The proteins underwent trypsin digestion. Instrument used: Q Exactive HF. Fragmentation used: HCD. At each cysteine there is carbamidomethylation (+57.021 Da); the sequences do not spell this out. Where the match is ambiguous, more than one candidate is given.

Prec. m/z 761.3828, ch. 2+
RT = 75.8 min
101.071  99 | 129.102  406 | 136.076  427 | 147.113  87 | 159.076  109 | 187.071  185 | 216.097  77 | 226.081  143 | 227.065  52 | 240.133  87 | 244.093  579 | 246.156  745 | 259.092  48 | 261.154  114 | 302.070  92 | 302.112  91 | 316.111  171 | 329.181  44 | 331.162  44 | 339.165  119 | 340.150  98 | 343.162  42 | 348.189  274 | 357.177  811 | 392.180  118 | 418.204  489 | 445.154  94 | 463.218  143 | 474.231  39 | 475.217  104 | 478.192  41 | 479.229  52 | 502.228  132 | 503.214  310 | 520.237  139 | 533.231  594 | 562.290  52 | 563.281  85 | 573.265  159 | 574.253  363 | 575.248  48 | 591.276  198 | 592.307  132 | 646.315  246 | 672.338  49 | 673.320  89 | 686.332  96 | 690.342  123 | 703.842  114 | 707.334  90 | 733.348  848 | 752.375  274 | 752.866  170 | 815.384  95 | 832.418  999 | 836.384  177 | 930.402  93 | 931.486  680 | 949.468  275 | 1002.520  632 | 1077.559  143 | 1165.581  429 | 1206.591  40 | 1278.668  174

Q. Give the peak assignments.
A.
832.418 y8
733.348 y7
357.177 b3
246.156 y2
931.486 y9
1002.520 y10
533.231 y5
244.093 b2
418.204 y4
1165.581 y11
136.076 imm Y
574.253 b5-NH3
503.214 b4-NH3
348.189 internal LYA
752.375 precursor-H2O++
646.315 y6
591.276 b5
187.071 internal DA
1278.668 y12
752.866 precursor-NH3++
573.265 b5-H2O
226.081 b2-H2O
463.218 internal DLYA
520.237 b4
502.228 b4-H2O
690.342 b6
339.165 b3-H2O
392.180 internal DLY
159.076 internal DA-CO
101.071 a1
340.150 b3-NH3
815.384 y8-NH3
673.320 b6-NH3
563.281 a5
216.097 a2
227.065 b2-NH3
672.338 b6-H2O
329.181 a3

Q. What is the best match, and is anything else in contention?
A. {"QDLYAVVSIN[+0.9840]GDAR": "firm, 99%"}

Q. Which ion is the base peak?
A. That's y8 at m/z 832.418, in other words the last 8 residues (VSINGDAR), charge 1+.